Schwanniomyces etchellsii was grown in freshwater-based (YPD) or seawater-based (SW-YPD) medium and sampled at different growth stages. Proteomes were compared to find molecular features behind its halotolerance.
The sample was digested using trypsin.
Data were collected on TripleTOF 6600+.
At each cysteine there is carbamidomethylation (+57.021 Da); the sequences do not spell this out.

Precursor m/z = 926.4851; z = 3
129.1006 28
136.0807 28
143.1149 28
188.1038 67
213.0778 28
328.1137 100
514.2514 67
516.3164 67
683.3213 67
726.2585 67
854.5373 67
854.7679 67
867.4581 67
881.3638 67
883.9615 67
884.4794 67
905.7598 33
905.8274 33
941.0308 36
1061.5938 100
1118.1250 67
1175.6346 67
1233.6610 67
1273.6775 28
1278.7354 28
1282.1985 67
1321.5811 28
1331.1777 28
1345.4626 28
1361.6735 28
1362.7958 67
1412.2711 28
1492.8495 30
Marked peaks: y4 = 516.32, y7 +KPI = 854.54, y14++ = 883.96, y17++ +EII = 1061.59, y18++ +I = 1118.13, y19++ +D = 1175.63, y1-H2O = 129.10, a2 = 188.10, int(PDD) = 328.11, int(PDDIEI) = 683.32
Suggested sequence: NTPDDIEIIYEICYALKPIQIQK - high, 90%
Formula: C126H201N29O39S
Theoretical neutral mass: 2776.4357 Da
Matched intensity: 41%
Backbone bonds with an ion: 6 of 22